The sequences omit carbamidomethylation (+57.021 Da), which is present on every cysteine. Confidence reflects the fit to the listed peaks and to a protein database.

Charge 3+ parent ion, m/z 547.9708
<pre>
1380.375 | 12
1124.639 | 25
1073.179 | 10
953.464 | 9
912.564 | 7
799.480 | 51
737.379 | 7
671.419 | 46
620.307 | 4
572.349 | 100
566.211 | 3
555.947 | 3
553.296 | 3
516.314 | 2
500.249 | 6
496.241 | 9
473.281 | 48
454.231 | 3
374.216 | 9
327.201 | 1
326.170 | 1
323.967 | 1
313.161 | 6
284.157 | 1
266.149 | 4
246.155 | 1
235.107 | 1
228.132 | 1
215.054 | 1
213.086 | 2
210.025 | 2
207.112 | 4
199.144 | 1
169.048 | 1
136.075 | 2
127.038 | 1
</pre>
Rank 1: YAPSVPDLGAVVVQAR
Confidence: near certain
Not ruled out: nothing close
Modified residues: none
Error: +1.2 ppm
Intensity explained: 86%
Bonds covered: 9 of 15
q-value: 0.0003
From protein: Cell surface protein (wcoA, A0AAI8ZGW9)
Measured neutral mass: 1640.891 Da
Residues the ladder does not order: Y1-A2, P3-V5, P6-D7, G9-A10, A15-R16
Matched peaks:
136.075: imm Y
199.144: internal-VV
207.112: a2
213.086: internal-PD
228.132: internal-VQ
235.107: b2
246.155: y2
266.149: internal-PSV-H2O
284.157: internal-PSV
326.170: internal-PDL
327.201: internal-VVQ
374.216: y3
454.231: internal-PDLGA
473.281: y4
496.241: internal-PSVPD
500.249: b5-H2O
553.296: internal-PDLGAV
572.349: y5
671.419: y6
799.480: y8
912.564: y9
953.464: b10-H2O
1124.639: y11

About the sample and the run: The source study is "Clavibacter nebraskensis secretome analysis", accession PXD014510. The sample material stems from Clavibacter nebraskensis NCPPB 2581. Recorded for this sample: material: bacterial secretome; strain: DOAB232 (weakly aggressive); medium: tomato xylem sap (non-host). The digesting enzyme was trypsin. The spectra were recorded on Q Exactive.